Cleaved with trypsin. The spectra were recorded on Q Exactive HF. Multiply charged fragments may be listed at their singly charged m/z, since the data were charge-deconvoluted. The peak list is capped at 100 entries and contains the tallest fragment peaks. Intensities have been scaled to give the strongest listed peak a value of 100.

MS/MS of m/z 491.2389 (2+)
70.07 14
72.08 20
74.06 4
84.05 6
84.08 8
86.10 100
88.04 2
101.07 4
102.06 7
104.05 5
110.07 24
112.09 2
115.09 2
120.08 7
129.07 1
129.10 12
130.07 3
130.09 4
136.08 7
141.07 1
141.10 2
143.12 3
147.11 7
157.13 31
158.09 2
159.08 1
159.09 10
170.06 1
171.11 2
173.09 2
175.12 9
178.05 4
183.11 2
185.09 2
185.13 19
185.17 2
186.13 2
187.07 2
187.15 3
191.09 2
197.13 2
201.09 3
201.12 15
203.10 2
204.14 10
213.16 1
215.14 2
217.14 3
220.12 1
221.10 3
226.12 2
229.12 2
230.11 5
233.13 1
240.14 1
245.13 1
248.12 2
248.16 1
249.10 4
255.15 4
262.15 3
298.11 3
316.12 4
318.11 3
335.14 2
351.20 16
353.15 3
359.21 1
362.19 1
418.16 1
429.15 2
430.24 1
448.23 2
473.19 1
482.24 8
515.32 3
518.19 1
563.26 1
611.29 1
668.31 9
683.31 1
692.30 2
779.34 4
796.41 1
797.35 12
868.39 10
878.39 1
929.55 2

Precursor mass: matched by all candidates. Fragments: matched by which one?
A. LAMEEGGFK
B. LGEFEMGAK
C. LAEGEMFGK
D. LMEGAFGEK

Answer: C
Compare the matched b and y ions: 5 for A, 3 for B, 9 for C and 3 for D.

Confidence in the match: 0.99
Annotation:
m/z 147.11: y1
m/z 204.14: y2
m/z 351.20: y3
m/z 482.24: y4
m/z 611.29: y5
m/z 668.31: y6
m/z 797.35: y7
m/z 868.39: y8
m/z 185.13: b2
m/z 129.10: y1-18
m/z 130.09: y1-17
m/z 779.34: y7-18
m/z 157.13: a2
m/z 159.08: internal-EG-28
m/z 173.09: internal-AE-28
m/z 187.07: internal-EG
m/z 201.09: internal-AE
m/z 298.11: internal-EGE-18
m/z 316.12: internal-EGE
m/z 318.11: internal-GEM
m/z 84.05: Imm-E-18
m/z 84.08: Imm-K-17
m/z 86.10: Imm-L/I
m/z 102.06: Imm-E
m/z 104.05: Imm-M
m/z 120.08: Imm-F